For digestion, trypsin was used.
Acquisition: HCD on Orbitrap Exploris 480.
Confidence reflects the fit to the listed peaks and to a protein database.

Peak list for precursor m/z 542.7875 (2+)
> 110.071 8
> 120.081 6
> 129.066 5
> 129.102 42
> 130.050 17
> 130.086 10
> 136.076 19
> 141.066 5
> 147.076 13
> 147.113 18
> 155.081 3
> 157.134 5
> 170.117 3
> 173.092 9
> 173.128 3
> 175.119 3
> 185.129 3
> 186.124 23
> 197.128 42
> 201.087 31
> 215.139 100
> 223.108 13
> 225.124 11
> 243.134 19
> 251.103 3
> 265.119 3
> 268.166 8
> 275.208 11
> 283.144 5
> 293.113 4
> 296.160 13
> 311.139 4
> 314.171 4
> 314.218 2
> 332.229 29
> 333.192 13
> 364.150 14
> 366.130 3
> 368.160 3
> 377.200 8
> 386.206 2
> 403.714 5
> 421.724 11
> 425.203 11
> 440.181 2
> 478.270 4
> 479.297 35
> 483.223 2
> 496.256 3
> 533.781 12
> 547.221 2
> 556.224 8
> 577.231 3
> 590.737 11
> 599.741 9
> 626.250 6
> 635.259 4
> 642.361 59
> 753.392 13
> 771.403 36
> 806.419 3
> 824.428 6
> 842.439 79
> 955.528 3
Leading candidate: ELAEYFGKK
Estimated probability: 99%
Other possibilities: nothing close
Mods: none
Formula: C51H77N11O15
Intensity explained: 79%
Bond coverage: 8 of 8
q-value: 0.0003
Stretches of unproven order: none
What each peak is: Imm-F = 120.081; y1-H2O = 129.102; y1-NH3 = 130.086; Imm-Y = 136.076; y1 = 147.113; int LA-CO = 157.134; int AE-CO = 173.092; int LA = 185.129; int GK = 186.124; int AE = 201.087; a2 = 215.139; b2-H2O = 225.124; b2 = 243.134; int EY-CO = 265.119; y2 = 275.208; int YF-CO = 283.144; int EY = 293.113; b3-H2O = 296.160; int YF = 311.139; b3 = 314.171; y3-H2O = 314.218; y3 = 332.229; int FGK = 333.192; int AEY = 364.150; int YFG = 368.160; y6-H2O++ = 377.200; y6++ = 386.206; y7++ = 421.724; b4-H2O = 425.203; int EYF = 440.181; y8++ = 478.270; y4 = 479.297; int YFGK = 496.256; precursor-H2O++ = 533.781; y5 = 642.361; y6-H2O = 753.392; y6 = 771.403; y7-H2O = 824.428; y7 = 842.439; y8 = 955.528